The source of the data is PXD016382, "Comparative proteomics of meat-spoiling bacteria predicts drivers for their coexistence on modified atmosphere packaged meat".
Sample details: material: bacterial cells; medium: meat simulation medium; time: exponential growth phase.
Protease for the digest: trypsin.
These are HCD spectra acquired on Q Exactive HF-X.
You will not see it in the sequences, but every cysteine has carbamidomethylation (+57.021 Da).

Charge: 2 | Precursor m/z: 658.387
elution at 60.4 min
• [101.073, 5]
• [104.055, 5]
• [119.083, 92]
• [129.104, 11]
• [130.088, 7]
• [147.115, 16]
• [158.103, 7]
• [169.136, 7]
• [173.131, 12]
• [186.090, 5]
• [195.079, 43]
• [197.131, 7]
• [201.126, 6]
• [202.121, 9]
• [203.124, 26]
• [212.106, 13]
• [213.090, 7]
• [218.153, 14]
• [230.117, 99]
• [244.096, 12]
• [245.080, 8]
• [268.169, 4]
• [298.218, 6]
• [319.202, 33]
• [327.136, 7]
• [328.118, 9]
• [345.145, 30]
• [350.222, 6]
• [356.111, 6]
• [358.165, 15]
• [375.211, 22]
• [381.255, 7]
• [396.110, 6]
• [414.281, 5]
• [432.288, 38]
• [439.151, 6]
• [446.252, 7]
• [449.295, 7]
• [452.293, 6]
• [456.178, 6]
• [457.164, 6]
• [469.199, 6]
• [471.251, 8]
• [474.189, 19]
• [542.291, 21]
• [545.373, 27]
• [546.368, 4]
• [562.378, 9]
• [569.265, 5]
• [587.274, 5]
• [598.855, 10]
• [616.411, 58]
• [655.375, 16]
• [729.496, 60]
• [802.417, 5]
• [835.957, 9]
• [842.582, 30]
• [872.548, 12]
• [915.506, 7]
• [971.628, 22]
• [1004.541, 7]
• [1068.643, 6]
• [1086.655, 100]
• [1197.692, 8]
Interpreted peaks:
  147.115 y1
  218.153 y2
  319.202 y3
  432.288 y4
  545.373 y5
  616.411 y6
  729.496 y7
  842.582 y8
  971.628 y9
  1086.655 y10
  230.117 b2
  345.145 b3
  474.189 b4
  587.274 b5
  129.104 y1-H2O
  130.088 y1-NH3
  201.126 y2-NH3
  414.281 y4-H2O
  1068.643 y10-H2O
  1197.692 y11-NH3
  598.855 y11-H2O^2+
  212.106 b2-H2O
  213.090 b2-NH3
  327.136 b3-H2O
  328.118 b3-NH3
  456.178 b4-H2O
  457.164 b4-NH3
  569.265 b5-H2O
  202.121 a2
  244.096 internal QD
  245.080 internal DE
  298.218 internal LLA
  358.165 internal DEL
  471.251 internal DELL
  101.073 Imm-Q
Hits: {"TQDELLAILTAK": "99%"}
Modifications: none; Molecular formula: C58H102N14O20; Intensity explained: 66%; Bonds covered: 10 of 11; Neutral mass: 1314.759 Da; Residues whose order the peaks leave open: T1-Q2